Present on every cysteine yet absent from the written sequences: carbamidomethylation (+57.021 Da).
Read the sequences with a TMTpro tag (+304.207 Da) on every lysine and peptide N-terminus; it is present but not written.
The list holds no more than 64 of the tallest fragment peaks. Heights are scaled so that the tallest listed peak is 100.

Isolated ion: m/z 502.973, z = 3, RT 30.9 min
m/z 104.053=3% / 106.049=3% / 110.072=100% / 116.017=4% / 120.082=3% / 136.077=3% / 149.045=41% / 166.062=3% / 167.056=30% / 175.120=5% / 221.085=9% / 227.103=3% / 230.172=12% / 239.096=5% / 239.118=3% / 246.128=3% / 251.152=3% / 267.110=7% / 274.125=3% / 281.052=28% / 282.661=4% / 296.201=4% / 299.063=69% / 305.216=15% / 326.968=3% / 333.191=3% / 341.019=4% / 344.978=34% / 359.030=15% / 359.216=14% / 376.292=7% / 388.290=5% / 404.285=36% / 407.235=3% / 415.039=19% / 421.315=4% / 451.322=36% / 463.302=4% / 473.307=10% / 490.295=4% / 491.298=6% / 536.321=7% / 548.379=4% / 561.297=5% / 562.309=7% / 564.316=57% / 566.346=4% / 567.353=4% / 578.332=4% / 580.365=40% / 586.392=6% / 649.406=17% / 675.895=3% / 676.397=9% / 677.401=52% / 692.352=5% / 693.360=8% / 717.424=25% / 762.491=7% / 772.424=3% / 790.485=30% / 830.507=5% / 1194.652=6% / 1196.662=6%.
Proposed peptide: VCLLHEK
Estimated confidence: secure, 99%
Modified residues: only the fixed ones
Formula: C55[13C]14H117N13[15N]4O17S
Theoretical neutral mass: 1505.8885 Da
Matched intensity: 53%
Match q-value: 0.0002
Species: Mus musculus
Residues whose order the peaks leave open: none
Annotation:
m/z 104.053=3% "none" / 106.049=3% "none" / 110.072=100% "imm(H)" / 116.017=4% "none" / 120.082=3% "none" / 136.077=3% "none" / 149.045=41% "none" / 166.062=3% "none" / 167.056=30% "none" / 175.120=5% "none" / 221.085=9% "none" / 227.103=3% "none" / 230.172=12% "none" / 239.096=5% "none" / 239.118=3% "none" / 246.128=3% "internal-CL-CO" / 251.152=3% "internal-LH" / 267.110=7% "internal-HE" / 274.125=3% "internal-CL" / 281.052=28% "none" / 282.661=4% "none" / 296.201=4% "none" / 299.063=69% "none" / 305.216=15% "intact tag" / 326.968=3% "none" / 333.191=3% "none" / 341.019=4% "none" / 344.978=34% "none" / 359.030=15% "none" / 359.216=14% "y(3)++" / 376.292=7% "a(1)" / 388.290=5% "none" / 404.285=36% "b(1)" / 407.235=3% "none" / 415.039=19% "none" / 421.315=4% "none" / 451.322=36% "y(1)" / 463.302=4% "none" / 473.307=10% "none" / 490.295=4% "none" / 491.298=6% "none" / 536.321=7% "a(2)" / 548.379=4% "none" / 561.297=5% "none" / 562.309=7% "none" / 564.316=57% "b(2)" / 566.346=4% "none" / 567.353=4% "none" / 578.332=4% "none" / 580.365=40% "y(2)" / 586.392=6% "none" / 649.406=17% "a(3)" / 675.895=3% "none" / 676.397=9% "none" / 677.401=52% "b(3)" / 692.352=5% "none" / 693.360=8% "none" / 717.424=25% "y(3)" / 762.491=7% "a(4)" / 772.424=3% "none" / 790.485=30% "b(4)" / 830.507=5% "y(4)" / 1194.652=6% "none" / 1196.662=6% "none".

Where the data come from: In terms of species, the sample is from Mus musculus. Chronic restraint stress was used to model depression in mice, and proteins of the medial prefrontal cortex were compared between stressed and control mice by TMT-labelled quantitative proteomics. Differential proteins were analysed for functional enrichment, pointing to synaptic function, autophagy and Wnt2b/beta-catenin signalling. Recorded for this sample: material: medial prefrontal cortex. The digesting enzyme was trypsin. For these measurements the instrument was Orbitrap Fusion Lumos.